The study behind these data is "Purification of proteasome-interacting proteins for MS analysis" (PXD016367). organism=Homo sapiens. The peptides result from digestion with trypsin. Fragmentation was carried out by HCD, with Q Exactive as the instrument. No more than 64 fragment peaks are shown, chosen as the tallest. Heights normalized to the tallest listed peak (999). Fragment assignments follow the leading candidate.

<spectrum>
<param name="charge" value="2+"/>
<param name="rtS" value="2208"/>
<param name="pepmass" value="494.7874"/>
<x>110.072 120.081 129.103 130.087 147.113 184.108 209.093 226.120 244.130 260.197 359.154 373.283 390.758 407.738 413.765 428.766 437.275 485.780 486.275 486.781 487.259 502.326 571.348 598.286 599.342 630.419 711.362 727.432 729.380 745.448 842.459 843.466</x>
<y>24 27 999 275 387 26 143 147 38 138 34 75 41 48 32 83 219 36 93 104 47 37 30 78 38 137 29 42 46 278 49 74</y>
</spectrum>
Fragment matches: y1 147.113, y2 260.197, y3 373.283, y4 502.326, y5 630.419, y6 745.448, y7++ 437.275, b2 244.130, b3 359.154, b4 487.259, b6 729.380, b7 842.459, y1-H2O 129.103, y1-NH3 130.087, y6-H2O 727.432, y7-NH3++ 428.766, b2-H2O 226.120, b5-H2O 598.286, b6-H2O 711.362, p-H2O++ 485.780, p-NH3++ 486.275, p-NH3++ M+1 486.781
Ranked matches:
- DKDKELLK (99%)
Modified residues: none; Molecular formula: C43H77N11O15; Calculated mass: 987.5601 Da; Mass error: +0.2 ppm; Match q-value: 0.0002; Neutral mass: 987.560 Da